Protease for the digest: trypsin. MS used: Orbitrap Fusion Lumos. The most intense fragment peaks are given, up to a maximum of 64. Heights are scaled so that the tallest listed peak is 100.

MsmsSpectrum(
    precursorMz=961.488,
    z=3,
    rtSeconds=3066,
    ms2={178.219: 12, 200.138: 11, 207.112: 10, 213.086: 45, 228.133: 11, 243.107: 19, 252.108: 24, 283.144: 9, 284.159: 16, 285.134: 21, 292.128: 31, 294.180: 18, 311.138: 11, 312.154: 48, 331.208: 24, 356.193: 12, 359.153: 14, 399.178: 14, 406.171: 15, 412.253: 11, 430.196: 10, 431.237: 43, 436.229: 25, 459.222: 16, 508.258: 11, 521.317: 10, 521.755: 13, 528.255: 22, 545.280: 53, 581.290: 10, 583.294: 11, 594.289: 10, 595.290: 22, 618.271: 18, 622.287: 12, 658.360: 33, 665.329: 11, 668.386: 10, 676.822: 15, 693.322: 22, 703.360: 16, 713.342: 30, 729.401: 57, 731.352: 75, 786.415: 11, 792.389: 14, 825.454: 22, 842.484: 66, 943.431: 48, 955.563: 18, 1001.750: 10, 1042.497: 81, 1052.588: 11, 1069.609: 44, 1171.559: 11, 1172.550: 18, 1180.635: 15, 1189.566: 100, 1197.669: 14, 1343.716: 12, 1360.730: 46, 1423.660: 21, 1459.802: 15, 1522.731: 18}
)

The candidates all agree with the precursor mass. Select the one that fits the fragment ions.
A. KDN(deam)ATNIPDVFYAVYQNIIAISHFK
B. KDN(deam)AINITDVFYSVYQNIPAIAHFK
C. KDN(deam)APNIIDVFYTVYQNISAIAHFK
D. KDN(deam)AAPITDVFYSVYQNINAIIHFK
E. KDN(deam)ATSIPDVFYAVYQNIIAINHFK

E

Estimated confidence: almost certain
Peak annotations:
- 294.180: y2
- 431.237: y3
- 545.280: y4
- 658.360: y5
- 729.401: y6
- 842.484: y7
- 955.563: y8
- 1069.609: y9
- 1197.669: y10
- 1360.730: y11
- 1459.802: y12
- 359.153: b3
- 430.196: b4
- 618.271: b6
- 731.352: b7
- 943.431: b9
- 1042.497: b10
- 521.755: b10²⁺
- 1189.566: b11
- 595.290: b11²⁺
- 676.822: b12²⁺
- 1423.660: b13
- 1522.731: b14
- 528.255: y4-NH3
- 825.454: y7-NH3
- 1052.588: y9-NH3
- 1180.635: y10-NH3
- 1343.716: y11-NH3
- 713.342: b7-H2O
- 1171.559: b11-H2O
- 1172.550: b11-NH3
- 703.360: a7
- 200.138: int(NI-CO)
- 213.086: int(PD)
- 228.133: int(NI)
- 243.107: int(QN)
- 252.108: int(NH)
- 283.144: int(FY-CO)
- 285.134: int(HF)
- 292.128: int(YQ)
- 311.138: int(FY)
- 312.154: int(PDV)
- 356.193: int(QNI)
- 399.178: int(NHF)
- 406.171: int(YQN)
- 412.253: int(NIIA)
- 436.229: int(AINH)
- 459.222: int(PDVF)
- 622.287: int(PDVFY)
- 693.322: int(PDVFYA)